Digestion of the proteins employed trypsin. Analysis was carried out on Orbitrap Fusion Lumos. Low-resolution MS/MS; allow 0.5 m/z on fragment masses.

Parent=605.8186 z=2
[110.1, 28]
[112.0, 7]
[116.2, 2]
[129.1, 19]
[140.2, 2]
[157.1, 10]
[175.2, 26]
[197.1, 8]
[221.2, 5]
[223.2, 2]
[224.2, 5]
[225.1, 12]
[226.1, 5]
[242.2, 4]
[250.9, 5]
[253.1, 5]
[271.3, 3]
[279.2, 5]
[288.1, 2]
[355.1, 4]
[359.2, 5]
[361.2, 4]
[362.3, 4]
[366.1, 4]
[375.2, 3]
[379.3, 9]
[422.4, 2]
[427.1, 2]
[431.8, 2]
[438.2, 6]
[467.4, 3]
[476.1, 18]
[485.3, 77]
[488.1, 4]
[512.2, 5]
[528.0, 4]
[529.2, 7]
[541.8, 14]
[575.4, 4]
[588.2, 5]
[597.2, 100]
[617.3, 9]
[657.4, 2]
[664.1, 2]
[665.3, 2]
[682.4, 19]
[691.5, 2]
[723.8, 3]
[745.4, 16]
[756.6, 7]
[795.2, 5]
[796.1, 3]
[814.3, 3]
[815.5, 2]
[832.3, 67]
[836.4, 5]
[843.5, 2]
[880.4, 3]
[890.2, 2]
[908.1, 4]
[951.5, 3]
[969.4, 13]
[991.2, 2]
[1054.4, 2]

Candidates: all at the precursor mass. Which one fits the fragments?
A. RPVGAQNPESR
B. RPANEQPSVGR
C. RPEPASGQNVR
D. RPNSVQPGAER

D.

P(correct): 99%
Peak identities: [(175.2, "y1"), (375.2, "y3"), (529.2, "y5"), (657.4, "y6"), (756.6, "y7"), (843.5, "y8"), (1054.4, "y10"), (682.4, "b6"), (836.4, "b8"), (157.1, "y1-18"), (512.2, "y5-17"), (438.2, "b4-17"), (665.3, "b6-17"), (129.1, "a1"), (597.2, "precursor-18^2")]